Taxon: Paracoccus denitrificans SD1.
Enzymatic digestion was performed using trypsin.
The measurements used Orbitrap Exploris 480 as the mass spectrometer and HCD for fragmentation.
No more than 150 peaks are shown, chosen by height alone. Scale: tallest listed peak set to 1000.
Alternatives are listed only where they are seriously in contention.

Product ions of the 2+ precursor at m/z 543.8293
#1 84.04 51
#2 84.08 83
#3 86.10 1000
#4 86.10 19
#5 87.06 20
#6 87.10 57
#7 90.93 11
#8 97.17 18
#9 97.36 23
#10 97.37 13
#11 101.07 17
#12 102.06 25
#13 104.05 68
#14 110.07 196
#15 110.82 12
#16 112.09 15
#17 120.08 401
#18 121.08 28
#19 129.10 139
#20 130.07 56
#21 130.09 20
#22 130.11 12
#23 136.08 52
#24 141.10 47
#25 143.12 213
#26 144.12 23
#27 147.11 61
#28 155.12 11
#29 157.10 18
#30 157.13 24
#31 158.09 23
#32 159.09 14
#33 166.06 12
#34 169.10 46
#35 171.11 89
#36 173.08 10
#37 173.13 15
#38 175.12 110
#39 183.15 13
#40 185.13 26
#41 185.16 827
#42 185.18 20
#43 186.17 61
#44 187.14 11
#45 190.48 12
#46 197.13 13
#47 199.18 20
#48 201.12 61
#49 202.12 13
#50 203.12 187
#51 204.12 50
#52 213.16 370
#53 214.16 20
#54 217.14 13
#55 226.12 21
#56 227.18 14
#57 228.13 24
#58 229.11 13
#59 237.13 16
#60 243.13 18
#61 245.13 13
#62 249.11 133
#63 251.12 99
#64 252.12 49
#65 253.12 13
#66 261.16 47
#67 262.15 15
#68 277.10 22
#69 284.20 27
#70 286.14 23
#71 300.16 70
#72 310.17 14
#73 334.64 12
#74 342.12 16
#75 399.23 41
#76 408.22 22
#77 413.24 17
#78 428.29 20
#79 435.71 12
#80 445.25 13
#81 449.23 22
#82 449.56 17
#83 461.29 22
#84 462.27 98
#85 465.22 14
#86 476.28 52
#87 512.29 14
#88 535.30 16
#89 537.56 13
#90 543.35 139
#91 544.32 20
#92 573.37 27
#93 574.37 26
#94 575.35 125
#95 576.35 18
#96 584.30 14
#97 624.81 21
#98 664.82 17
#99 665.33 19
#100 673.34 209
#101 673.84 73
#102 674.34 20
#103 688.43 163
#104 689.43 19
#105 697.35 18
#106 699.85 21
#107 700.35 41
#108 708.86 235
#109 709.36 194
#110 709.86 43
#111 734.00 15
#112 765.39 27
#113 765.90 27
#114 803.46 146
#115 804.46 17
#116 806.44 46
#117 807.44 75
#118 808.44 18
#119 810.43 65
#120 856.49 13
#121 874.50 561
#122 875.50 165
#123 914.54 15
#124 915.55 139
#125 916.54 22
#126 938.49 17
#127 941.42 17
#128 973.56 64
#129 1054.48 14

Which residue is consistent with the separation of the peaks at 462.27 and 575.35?
Taking the difference yields 113.08, in agreement with leucine or isoleucine (L/I), residue mass 113.08.

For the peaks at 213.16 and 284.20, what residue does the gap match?
The distance between the peaks is 71.04, which fits the residue mass of alanine (A), 71.04.

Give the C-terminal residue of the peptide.
Arginine, i.e. R.

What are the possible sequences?
LVADLLSLSR
Assignment confidence: very strong, 99%
Not ruled out: none found

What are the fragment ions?
175.12 is y1 +R | 262.15 is y2 +S | 462.27 is y4 +SL | 575.35 is y5 +L | 688.43 is y6 +L | 803.46 is y7 +D | 874.50 is y8 +A | 973.56 is y9 +V | 213.16 is b2 +LV | 284.20 is b3 +A | 399.23 is b4 +D | 158.09 is y1-NH3 | 245.13 is y2-NH3 | 445.25 is y4-NH3 | 856.49 is y8-H2O | 185.16 is a2 | 143.12 is VA-CO internal | 171.11 is VA internal | 173.13 is LS-CO internal | 199.18 is LL-CO internal | 201.12 is LS internal | 227.18 is LL internal | 286.14 is VAD internal | 300.16 is ADL internal | 413.24 is ADLL internal | 86.10 is immonium L/I | 112.09 is immonium R-NH3 | 87.10 is immonium L/I M+1 | 144.12 is VA-CO internal M+1 | 186.17 is a2 M+1 | 202.12 is LS internal M+1 | 214.16 is b2 M+1 | 576.35 is y5 M+1 | 689.43 is y6 M+1 | 804.46 is y7 M+1 | 875.50 is y8 M+1

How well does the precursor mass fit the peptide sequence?
Calculated m/z 543.8295 implies an error of -0.4 ppm.

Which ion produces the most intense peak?
The identity of the m/z 86.10 peak is immonium L/I: the immonium ion of leucine or isoleucine.

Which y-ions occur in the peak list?
y1, y2, y4, y5, y6, y7, y8 and y9.